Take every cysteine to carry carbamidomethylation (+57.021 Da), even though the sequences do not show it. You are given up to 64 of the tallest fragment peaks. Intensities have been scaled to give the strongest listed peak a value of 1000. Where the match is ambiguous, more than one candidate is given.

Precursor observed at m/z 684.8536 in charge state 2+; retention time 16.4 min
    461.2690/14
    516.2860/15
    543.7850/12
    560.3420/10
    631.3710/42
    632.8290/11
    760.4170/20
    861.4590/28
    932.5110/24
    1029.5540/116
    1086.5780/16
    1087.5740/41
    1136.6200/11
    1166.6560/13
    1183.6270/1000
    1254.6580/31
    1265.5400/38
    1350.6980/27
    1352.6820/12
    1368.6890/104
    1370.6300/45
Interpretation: NAPGPATEAVGGISK
Posterior probability: 99%
Other candidates: nothing close
Mods: none | Formula: C58H97N17O21 | Calculated monoisotopic mass: 1367.7045 Da | Explained intensity: 81% | Bond coverage: 10 of 14 | Protein's organism: Periconia digitata
Fragment annotation:
- 461.2690: y5+
- 543.7850: y12++
- 560.3420: y6+
- 631.3710: y7+
- 760.4170: y8+
- 861.4590: y9+
- 932.5110: y10+
- 1029.5540: y11+
- 1086.5780: y12+
- 1183.6270: y13+
- 1254.6580: y14+

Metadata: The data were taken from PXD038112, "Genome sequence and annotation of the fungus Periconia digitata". Taxon: Periconia digitata. Conditions of this sample: strain: Y3 (CNCM I-4278); material: mycelium. The protease here was trypsin. The peptides were measured on timsTOF Pro.